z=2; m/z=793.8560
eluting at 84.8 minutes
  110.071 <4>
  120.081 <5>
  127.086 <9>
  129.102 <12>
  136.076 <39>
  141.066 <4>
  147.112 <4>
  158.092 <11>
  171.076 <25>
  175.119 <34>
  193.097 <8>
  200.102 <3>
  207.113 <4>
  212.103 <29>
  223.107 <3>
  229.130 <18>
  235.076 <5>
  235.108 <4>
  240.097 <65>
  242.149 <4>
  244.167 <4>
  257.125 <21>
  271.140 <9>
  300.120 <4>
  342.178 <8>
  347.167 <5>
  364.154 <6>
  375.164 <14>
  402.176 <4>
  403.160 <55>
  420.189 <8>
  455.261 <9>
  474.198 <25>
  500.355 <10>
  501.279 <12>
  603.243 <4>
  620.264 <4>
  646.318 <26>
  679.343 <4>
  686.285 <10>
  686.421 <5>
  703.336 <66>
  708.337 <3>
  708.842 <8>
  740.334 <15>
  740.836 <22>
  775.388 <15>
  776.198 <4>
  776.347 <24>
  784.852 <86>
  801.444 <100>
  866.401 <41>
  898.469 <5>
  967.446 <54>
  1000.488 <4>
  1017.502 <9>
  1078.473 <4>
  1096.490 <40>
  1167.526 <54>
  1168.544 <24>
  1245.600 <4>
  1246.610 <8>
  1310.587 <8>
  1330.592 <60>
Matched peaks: no ion series assigned
Best hit: no confident match
Neutral mass: 1585.697 Da

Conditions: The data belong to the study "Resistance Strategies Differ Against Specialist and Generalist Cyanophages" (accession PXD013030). Experimental condition: organism: Synechococcus; treatment: cyanophage infection. The proteins were cleaved with trypsin. Fragment spectra were generated by HCD and measured on Q Exactive.